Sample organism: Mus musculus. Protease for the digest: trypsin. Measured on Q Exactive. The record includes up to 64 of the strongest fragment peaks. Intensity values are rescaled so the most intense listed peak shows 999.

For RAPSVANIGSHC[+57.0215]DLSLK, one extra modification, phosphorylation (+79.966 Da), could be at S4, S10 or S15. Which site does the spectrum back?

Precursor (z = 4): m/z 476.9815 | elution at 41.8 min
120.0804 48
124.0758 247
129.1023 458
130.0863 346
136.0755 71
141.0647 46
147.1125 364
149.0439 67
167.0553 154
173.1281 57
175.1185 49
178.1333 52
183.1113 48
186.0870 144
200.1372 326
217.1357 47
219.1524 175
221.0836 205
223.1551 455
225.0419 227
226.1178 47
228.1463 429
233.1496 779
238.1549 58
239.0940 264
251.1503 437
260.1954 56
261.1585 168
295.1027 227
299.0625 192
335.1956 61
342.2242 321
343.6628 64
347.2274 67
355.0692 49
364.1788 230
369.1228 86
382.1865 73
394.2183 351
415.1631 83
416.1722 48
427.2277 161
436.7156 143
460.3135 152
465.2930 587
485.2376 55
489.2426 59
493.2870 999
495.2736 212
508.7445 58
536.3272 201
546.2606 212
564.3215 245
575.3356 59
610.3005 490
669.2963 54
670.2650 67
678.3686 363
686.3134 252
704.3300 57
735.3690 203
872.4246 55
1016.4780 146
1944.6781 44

A fit to y(9)^2+ at 508.7445 and y(9) at 1016.4780 is obtained with S4 and not with S10. Ion(s) y(4) at 460.3135, y(6) at 735.3690 and y(9) at 1016.4780: match for S4, no match for S15. So it is S4: RAPS[+79.9663]VANIGSHC[+57.0215]DLSLK.

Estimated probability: 0.99
Marked peaks: 493.29 b(5)-H3PO4 | 129.10 y(1)-H2O | 228.15 b(2) | 147.11 y(1) | 678.37 b(7)-H3PO4 | 394.22 b(4)-H3PO4 | 130.09 y(1)-NH3 | 564.32 b(6)-H3PO4 | 735.37 y(6) | 460.31 y(4) | 1016.48 y(9) | 436.72 y(7)^2+ | 347.23 y(3) | 575.34 y(5) | 508.74 y(9)^2+ | 260.20 y(2) | 872.42 y(7)